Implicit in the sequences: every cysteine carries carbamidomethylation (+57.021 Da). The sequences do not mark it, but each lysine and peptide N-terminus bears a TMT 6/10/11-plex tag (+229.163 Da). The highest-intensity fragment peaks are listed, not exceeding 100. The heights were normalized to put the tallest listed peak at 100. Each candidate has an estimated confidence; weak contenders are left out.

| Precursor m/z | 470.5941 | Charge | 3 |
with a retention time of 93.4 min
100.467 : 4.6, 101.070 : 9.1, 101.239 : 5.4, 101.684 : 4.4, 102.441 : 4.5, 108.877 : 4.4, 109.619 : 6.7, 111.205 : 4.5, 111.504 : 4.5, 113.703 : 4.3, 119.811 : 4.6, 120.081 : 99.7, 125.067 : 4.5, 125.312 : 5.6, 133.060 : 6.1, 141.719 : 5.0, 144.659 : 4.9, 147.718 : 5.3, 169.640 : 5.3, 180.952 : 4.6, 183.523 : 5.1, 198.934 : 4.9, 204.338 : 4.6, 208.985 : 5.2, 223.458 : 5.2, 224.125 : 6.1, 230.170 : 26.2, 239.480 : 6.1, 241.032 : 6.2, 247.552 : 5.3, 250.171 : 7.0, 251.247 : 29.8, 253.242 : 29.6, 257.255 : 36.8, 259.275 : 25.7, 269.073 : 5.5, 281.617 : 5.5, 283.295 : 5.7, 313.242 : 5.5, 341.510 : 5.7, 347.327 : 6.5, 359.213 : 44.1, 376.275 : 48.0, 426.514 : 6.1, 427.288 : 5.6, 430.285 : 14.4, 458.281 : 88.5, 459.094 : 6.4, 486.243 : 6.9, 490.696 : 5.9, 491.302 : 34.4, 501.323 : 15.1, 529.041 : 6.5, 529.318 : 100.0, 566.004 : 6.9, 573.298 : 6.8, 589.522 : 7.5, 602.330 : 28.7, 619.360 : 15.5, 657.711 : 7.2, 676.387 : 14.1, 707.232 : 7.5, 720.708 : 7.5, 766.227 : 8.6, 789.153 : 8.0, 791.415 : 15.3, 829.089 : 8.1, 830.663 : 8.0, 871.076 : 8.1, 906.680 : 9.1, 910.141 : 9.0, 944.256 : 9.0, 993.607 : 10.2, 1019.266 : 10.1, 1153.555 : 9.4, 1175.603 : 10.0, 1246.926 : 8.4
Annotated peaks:
| m/z | ion |
|---|---|
| 376.275 | y1 |
| 491.302 | y2 |
| 619.360 | y3 |
| 359.213 | b1 |
| 458.281 | b2 |
| 529.318 | b3 |
| 676.387 | b4 |
| 791.415 | b5 |
| 602.330 | y3-NH3 |
| 430.285 | a2 |
| 501.323 | a3 |
| 101.070 | immonium Q |
| 120.081 | immonium F |
| 230.170 | intact tag |
ID: EVAFDQDK - 99%
Mods: only the fixed ones
Chemical formula: C57[13C]8H102N12[15N]2O20
Cleavages seen: 7 of 7
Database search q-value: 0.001
Observed mass: 1408.760 Da
Residues whose order the peaks leave open: none

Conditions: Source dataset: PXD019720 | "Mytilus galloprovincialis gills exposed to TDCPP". The specimen is from Mytilus galloprovincialis. The sample: run type: fraction series; material: gills; mixed conditions: control, solvent control (acetone) and TDCPP 10 µg/L at 7 and 28 days; extract: high pH reversed-phase peptide fraction; fraction: fraction 3. The protease here was trypsin. Acquisition instrument: LTQ Orbitrap Elite.